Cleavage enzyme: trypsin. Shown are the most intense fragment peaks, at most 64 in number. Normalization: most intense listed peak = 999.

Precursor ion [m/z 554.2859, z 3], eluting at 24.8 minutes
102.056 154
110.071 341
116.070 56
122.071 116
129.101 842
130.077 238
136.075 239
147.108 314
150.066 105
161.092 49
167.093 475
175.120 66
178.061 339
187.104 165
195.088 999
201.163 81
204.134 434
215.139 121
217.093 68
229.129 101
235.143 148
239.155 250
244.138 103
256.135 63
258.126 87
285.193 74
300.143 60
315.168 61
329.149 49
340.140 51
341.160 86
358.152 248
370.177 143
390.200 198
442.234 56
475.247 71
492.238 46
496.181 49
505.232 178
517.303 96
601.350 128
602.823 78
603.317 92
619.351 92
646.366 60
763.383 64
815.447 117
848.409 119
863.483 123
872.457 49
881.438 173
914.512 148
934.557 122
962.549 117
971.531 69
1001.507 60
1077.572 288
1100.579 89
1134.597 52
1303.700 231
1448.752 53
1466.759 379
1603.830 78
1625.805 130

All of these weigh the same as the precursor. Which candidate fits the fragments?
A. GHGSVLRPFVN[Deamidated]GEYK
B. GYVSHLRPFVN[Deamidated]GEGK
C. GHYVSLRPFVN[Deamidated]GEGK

Answer: C

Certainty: near certain
Fragment ions:
m/z 204.134: y(2)
m/z 167.093: y(3)^2
m/z 390.200: y(4)
m/z 505.232: y(5)
m/z 848.409: y(8)
m/z 602.823: y(11)^2
m/z 1303.700: y(12)
m/z 1466.759: y(13)
m/z 1603.830: y(14)
m/z 195.088: b(2)
m/z 358.152: b(3)
m/z 129.101: y(1)-H2O
m/z 315.168: y(3)-H2O
m/z 1100.579: y(10)-NH3
m/z 1448.752: y(13)-H2O
m/z 340.140: b(3)-H2O
m/z 102.056: immonium E
m/z 110.071: immonium H
m/z 136.075: immonium Y